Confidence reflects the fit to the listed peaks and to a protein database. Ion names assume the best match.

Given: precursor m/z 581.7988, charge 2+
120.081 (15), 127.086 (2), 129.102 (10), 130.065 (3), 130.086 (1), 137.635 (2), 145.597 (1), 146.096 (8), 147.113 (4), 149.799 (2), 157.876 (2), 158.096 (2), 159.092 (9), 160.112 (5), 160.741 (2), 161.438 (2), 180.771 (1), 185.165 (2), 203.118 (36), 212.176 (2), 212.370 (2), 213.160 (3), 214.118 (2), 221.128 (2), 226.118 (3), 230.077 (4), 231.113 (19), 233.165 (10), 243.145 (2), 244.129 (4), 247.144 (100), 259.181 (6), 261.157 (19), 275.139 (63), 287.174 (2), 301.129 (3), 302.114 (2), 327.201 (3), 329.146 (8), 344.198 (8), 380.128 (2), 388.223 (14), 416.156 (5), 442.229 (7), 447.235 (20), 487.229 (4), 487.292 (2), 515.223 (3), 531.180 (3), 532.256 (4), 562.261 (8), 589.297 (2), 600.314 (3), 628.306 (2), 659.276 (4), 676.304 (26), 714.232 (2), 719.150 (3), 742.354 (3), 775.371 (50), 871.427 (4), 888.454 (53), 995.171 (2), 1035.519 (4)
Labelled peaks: y1 at 147.11; y2 at 261.16; y3 at 447.24; y4 at 562.26; y5 at 676.30; y6 at 775.37; y7 at 888.45; y8 at 1035.52; b2 at 275.14; b3 at 388.22; b4 at 487.29; y1-H2O at 129.10; y1-NH3 at 130.09; y2-H2O at 243.15; y2-NH3 at 244.13; y5-NH3 at 659.28; y7-NH3 at 871.43; a2 at 247.14; int. LV-CO at 185.17; int. LV at 213.16; int. VN at 214.12; int. ND at 230.08; int. WN at 301.13; int. DW at 302.11; int. LVN at 327.20; int. VND at 329.15; int. NDW at 416.16; int. LVND at 442.23; int. VNDW at 515.22; Imm-F at 120.08; Imm-W at 159.09
Candidates: {"[+26.0157]-TFLVNDWNK": "80%"}

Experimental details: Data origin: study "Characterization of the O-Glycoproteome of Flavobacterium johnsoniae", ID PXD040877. The sample comes from Flavobacterium johnsoniae UW101. Experimental condition: strain: UW101; extract: SDS-PAGE gel bands, trypsin digest. Protease for the digest: trypsin. MS/MS acquired on Orbitrap Fusion Lumos.